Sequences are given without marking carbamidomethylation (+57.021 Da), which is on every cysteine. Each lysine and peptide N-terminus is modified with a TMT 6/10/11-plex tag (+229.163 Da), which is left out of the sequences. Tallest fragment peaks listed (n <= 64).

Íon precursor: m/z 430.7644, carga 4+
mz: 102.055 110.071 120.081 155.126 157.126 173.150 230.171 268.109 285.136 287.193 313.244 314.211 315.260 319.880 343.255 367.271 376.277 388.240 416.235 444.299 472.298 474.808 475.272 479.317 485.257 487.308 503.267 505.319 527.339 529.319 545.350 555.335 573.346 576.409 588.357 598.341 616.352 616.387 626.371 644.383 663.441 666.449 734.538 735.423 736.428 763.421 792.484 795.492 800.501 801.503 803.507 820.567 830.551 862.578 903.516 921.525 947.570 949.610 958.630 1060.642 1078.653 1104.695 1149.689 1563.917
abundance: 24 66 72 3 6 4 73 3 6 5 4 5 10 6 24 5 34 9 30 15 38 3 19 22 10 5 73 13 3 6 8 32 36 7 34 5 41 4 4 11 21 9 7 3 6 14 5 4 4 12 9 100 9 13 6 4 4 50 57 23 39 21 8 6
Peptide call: GESLFHSKK
Conf.: high, 99%
Formula: C70[13C]12H133N16[15N]3O20
Calculated mass: 1719.0288 Da
Precursor mass error: -0.2 ppm
Share of listed intensity explained: 55%
Backbone bonds with an ion: 8 of 8
Observed mass: 1719.028 Da
What each peak is:
102.055  E immonium
110.071  H immonium
120.081  F immonium
230.171  tag ion
285.136  internal-FH
287.193  b1
319.880  y4^3+
367.271  y2^2+
376.277  y1
388.240  a2
416.235  b2
475.272  a3
479.317  y4^2+
485.257  b3-H2O
503.267  b3
588.357  a4
598.341  b4-H2O
616.352  b4
735.423  a5
763.421  b5
820.567  y3
1104.695  y5

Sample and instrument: The sample is from Homo sapiens. The protein sample was treated with trypsin for digestion. For these measurements the instrument was Q Exactive HF-X. Multiply charged fragments may be listed at their singly charged m/z, since the data were charge-deconvoluted.